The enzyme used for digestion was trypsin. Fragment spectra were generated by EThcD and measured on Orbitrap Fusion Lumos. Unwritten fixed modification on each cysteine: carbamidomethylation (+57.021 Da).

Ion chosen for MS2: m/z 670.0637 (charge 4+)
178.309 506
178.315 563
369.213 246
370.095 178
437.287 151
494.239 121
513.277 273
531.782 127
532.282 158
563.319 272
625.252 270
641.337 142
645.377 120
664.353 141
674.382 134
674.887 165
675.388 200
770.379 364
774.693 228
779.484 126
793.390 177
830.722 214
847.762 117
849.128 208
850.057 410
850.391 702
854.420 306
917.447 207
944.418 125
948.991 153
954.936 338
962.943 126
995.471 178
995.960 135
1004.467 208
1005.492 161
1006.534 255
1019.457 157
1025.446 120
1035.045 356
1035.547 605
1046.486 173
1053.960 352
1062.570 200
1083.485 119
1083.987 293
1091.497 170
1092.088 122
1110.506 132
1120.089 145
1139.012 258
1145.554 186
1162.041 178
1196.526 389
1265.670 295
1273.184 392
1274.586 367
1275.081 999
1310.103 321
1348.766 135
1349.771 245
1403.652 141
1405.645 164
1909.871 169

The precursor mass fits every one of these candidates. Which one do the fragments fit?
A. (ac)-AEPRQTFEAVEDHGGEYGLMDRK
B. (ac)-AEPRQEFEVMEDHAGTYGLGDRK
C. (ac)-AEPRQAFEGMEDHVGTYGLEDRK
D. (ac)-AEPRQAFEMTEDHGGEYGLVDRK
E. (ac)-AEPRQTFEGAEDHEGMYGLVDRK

Which one? B, (ac)-AEPRQEFEVMEDHAGTYGLGDRK.

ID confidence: very high
Annotation: c4 at 513.277 | c5 at 641.337 | c6 at 770.379 | z20 3+ at 774.693 | c22 3+ at 850.057 | c22 3+ isotope at 850.391 | c7 at 917.447 | z17 2+ at 954.936 | y17 2+ at 962.943 | z18 2+ at 1019.457 | c17 2+ at 1025.446 | c8 at 1046.486 | c18 2+ at 1053.960 | z19 2+ at 1083.485 | z19 2+ isotope at 1083.987 | y19 2+ at 1091.497 | c19 2+ at 1110.506 | c20 2+ at 1139.012 | c9 at 1145.554 | c21 2+ at 1196.526 | c22 2+ at 1274.586 | c22 2+ isotope at 1275.081 | z13+H at 1403.652 | c11 at 1405.645 | z17+H at 1909.871